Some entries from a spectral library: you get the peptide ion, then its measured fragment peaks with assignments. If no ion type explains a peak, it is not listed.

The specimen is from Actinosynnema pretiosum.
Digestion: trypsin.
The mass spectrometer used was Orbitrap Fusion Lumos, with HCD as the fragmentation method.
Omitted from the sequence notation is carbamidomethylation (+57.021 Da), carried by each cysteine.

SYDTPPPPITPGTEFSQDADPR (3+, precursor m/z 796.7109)
[120.080, 39] imm(F), [136.075, 63] imm(Y), [155.081, 43] PG internal, [158.092, 22] y1-17
[167.117, 31] PP-28 internal, [175.119, 195] y1, [183.148, 45] PI-28 internal, [195.112, 59] PP internal
[199.106, 22] TP internal, [211.144, 20] PI internal, [217.081, 39] DT internal, [223.107, 252] a2
[231.096, 22] TE internal, [238.118, 43] TPG-18 internal, [251.102, 68] b2, [254.161, 30] y2-18
[255.145, 57] y2-17, [256.126, 24] TPG internal, [272.171, 1000] y2, [279.098, 29] YD internal
[294.181, 21] PIT-18 internal, [308.199, 23] PPI internal, [312.190, 25] PIT internal, [366.129, 33] b3
[385.172, 25] PGTE internal, [405.250, 25] PPPI internal, [409.242, 46] PPIT internal, [467.180, 22] b4
[502.301, 24] PPPPI internal, [546.223, 17] b5-18, [573.259, 22] y5, [603.351, 28] PPPPIT internal
[661.283, 28] b6, [788.345, 23] y7, [935.421, 17] y8, [1064.458, 19] y9
[1319.588, 27] y12
Confidence in the match: very likely

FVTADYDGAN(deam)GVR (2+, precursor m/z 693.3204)
[120.080, 811] imm(F), [129.066, 42] GA internal, [136.075, 190] imm(Y), [145.097, 129] TA-28 internal
[155.081, 36] TA-18 internal, [158.092, 143] y1-17, [173.092, 119] TA internal, [175.119, 463] y1
[183.112, 48] VT-18 internal, [201.122, 57] VT internal, [219.149, 812] a2, [244.092, 47] DGA internal
[247.143, 206] b2, [251.104, 110] DY-28 internal, [257.160, 46] y2-17, [272.124, 38] N(deam)GV internal
[279.096, 47] DY internal, [288.117, 155] TAD internal, [301.114, 54] GAN(deam)G internal, [314.181, 86] y3-17
[330.181, 103] b3-18, [331.208, 1000] y3, [348.191, 56] b3, [394.125, 36] DYD internal
[429.206, 85] y4-17, [446.234, 92] y4, [557.265, 54] y6-17, [574.293, 704] y6
[689.319, 201] y7, [852.383, 383] y8, [967.412, 249] y9, [1038.453, 172] y10
[1139.496, 264] y11
Confidence in the match: near certain

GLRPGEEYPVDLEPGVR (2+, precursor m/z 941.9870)
[112.086, 89] imm(R-17), [136.075, 40] imm(Y), [143.118, 144] a2, [155.081, 191] PG internal
[158.092, 76] y1-17, [171.112, 58] b2, [175.119, 264] y1, [254.149, 125] PGV internal
[257.159, 56] y2-17, [274.186, 41] y2, [284.123, 152] PGE internal, [299.217, 94] a3
[310.185, 42] b3-17, [312.155, 254] PVD internal, [314.181, 80] y3-17, [316.114, 56] GEE internal
[327.213, 247] b3, [411.235, 411] y4-17, [413.166, 190] PGEE internal, [425.242, 36] PVDL internal
[428.261, 1000] y4, [554.281, 48] PVDLE internal, [557.308, 33] y5, [576.227, 101] PGEEY internal
[582.336, 71] a6, [610.329, 91] b6, [670.388, 466] y6, [711.381, 138] a7
[722.340, 35] b7-17, [739.374, 241] b7, [785.427, 43] y7, [874.441, 123] a8
[902.434, 219] b8, [981.538, 319] y9, [1144.598, 99] y10, [1213.582, 667] b11
[1273.646, 67] y11, [1427.712, 255] a13, [1455.706, 108] b13, [1459.711, 55] y13
[1556.762, 174] y14
Confidence in the match: near certain